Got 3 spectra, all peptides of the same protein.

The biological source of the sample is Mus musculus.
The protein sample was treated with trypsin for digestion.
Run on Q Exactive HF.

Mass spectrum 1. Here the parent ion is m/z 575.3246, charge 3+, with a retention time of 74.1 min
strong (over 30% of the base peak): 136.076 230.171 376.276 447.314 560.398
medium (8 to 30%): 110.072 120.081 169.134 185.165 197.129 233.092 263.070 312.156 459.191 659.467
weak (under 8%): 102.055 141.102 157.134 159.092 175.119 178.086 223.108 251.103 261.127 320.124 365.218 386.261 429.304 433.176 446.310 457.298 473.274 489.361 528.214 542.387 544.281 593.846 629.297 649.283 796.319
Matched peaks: 376.28 y1 +K(+229.16), 447.31 y2 +A, 560.40 y3 +L, 659.47 y4 +V, 251.10 b2 +YS, 649.28 b6, 796.32 b7 +M(+15.99), 429.30 y2-H2O, 542.39 y3-H2O, 233.09 b2-H2O, 320.12 b3-H2O, 223.11 a2, 169.13 internal PV-CO, 197.13 internal PV, 261.13 internal M(+15.99)L, 263.07 internal DM(+15.99), 312.16 internal PVD, 433.18 internal DM(+15.99)LG, 459.19 internal PVDM(+15.99), 629.30 internal PVDM(+15.99)LG, 136.08 imm(Y), 230.17 cleaved tag
Leading candidate: YSSPVDM(+15.99)LGVVLAK(+229.16), 0.95; alternatively YSSP(+15.99)VDMLGVVLAK(+229.16), 0.05

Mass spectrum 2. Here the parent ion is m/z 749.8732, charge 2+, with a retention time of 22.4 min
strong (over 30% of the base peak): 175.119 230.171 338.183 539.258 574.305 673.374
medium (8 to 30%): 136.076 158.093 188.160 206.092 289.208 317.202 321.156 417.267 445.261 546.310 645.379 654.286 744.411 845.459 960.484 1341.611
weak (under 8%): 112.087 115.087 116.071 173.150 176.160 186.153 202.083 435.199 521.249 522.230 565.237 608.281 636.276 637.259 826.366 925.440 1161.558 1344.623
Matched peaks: 175.12 y1 +R, 338.18 y2 +Y, 539.26 y4 +SN, 654.29 y5 +N(+0.98), 826.37 y7 +AT, 925.44 y8 +V, 317.20 b1 +(+229.16)-S, 445.26 b2 +Q, 574.31 b3 +E, 673.37 b4 +V, 744.41 b5 +A, 845.46 b6 +T, 960.48 b7 +N(+0.98), 1161.56 b9 +SN, 158.09 y1-NH3, 321.16 y2-NH3, 435.20 y3-NH3, 521.25 y4-H2O, 522.23 y4-NH3, 636.28 y5-H2O, 637.26 y5-NH3, 289.21 a1, 417.27 a2, 546.31 a3, 645.38 a4, 202.08 internal SN, 112.09 imm(R-NH3), 136.08 imm(Y), 230.17 cleaved tag
Leading candidate: (+229.16)-SQEVATN(+0.98)SNYR, 0.99

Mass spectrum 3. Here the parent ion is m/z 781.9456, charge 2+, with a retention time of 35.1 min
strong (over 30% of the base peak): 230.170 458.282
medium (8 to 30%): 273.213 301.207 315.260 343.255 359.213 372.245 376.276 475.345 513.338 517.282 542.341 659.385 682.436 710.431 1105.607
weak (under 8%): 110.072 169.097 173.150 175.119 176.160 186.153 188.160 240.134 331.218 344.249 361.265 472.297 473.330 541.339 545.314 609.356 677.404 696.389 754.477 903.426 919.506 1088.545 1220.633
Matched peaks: 376.28 y1 +K(+229.16), 475.35 y2 +V, 677.40 y4 +SD, 919.51 y6 +NQ, 1105.61 y8 +SV, 1220.63 y9 +N(+0.98), 343.26 b1 +(+229.16)-I, 458.28 b2 +N(+0.98), 545.31 b3 +S, 1088.55 b8, 315.26 a1, 230.17 cleaved tag
Leading candidate: (+229.16)-IN(+0.98)SVNQSDVK(+229.16), 0.99

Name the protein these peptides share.
Nebulin (Neb, A0A571BF58).